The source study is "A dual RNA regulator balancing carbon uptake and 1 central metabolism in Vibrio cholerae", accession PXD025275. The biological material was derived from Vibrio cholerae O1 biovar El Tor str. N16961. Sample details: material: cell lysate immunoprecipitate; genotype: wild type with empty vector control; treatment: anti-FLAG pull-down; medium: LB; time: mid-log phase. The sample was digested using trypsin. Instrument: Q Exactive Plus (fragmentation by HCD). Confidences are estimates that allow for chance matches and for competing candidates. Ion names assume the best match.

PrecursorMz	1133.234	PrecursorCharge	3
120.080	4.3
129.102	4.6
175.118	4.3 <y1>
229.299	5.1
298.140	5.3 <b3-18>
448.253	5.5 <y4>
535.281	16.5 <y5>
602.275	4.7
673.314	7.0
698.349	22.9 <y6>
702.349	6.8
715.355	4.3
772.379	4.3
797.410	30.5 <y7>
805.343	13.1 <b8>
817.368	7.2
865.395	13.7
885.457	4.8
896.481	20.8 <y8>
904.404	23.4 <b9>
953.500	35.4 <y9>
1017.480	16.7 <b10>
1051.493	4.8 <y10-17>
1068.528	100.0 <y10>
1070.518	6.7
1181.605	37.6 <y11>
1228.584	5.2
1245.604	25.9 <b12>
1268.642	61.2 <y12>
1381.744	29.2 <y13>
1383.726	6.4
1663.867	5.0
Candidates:
* VSEPTGSM[+15.9949]VIDIGGGTTEVAVISLN[+0.9840]GVVYSSSVR, probability 85%
Formula: C145H241N37O54S | Explained intensity: 83% | Bond coverage: 15 of 33 | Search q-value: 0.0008 | Order not shown by the fragments: V1-M8, D11-I12, G13-V21, S31-V33